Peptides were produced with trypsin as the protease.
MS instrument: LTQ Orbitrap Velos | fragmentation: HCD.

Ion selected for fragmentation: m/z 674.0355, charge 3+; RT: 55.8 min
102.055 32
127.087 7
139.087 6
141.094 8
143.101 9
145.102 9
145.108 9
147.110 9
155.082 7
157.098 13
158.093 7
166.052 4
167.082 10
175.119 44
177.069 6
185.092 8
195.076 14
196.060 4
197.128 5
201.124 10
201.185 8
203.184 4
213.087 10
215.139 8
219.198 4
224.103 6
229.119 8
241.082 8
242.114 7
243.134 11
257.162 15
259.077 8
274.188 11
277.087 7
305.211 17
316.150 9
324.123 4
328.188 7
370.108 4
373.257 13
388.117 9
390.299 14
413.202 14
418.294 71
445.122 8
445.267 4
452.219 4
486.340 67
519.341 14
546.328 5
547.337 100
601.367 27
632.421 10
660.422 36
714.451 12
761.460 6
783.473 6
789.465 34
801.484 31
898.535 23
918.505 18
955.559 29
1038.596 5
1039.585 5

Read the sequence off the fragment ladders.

For the precursor at m/z 674.0355 in charge state 3+, the neutral mass is 2019.085 Da.

y ladder as read from the C-terminus, with water plus a proton (19.018) as the base:
y1 175.119: +156.101 = R
y2 274.188: +99.069 = V
y3 373.257: +99.069 = V
y4 486.340: +113.083 = L/I
y5 601.367: +115.027 = D
y6 714.451: +113.084 = L/I
y7 801.484: +87.033 = S
y8 898.535: +97.051 = P
y9 955.559: +57.024 = G
Step from the final y ion to the whole peptide (MH+): 1064.53 = a gap of unknown composition

Take a proton (1.007) as the start and read the b series from the N-terminus:
b1 418.294: +417.287 = L/I with the terminal +304.21
b2 547.337: +129.043 = E
b3 660.422: +113.085 = L/I
b4 789.465: +129.043 = E
b5 918.505: +129.040 = E

Given the precursor mass, the b ion at 918.505 and the y ion at 955.559 break bonds that are 147.04 apart: M(+15.99)

The match is the peptide [iTRAQ8plex]-IELEEM[Oxidation]GPSLDLVVR. Its calculated mass is 2019.086 Da. The mass differences alone cannot distinguish L from I.

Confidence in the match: 0.99
Annotation: 102.06 -> imm. E, 127.09 -> int. GP-CO, 155.08 -> int. GP, 157.10 -> int. PS-CO, 158.09 -> y1-NH3+, 167.08 -> int. PS-H2O, 175.12 -> y1+, 185.09 -> int. PS, 201.12 -> int. SL, 215.14 -> int. EL-CO, 224.10 -> int. GPS-H2O, 229.12 -> int. LD, 242.11 -> int. GPS, 243.13 -> int. EL, 257.16 -> y2-NH3+, 259.08 -> int. EM[Oxidation]-H2O, 274.19 -> y2+, 277.09 -> int. EM[Oxidation], 305.21 -> intact tag, 316.15 -> int. SLD, 328.19 -> int. DLV, 373.26 -> y3+, 390.30 -> a1+, 413.20 -> int. PSLD, 418.29 -> b1+, 486.34 -> y4+, 519.34 -> a2+, 547.34 -> b2+, 601.37 -> y5+, 632.42 -> a3+, 660.42 -> b3+, 714.45 -> y6+, 783.47 -> y7-H2O+, 789.47 -> b4+, 801.48 -> y7+, 898.54 -> y8+, 918.51 -> b5+, 955.56 -> y9+, 1038.60 -> y10-CH4SO+, 1039.59 -> y10-CH4SO+ iso1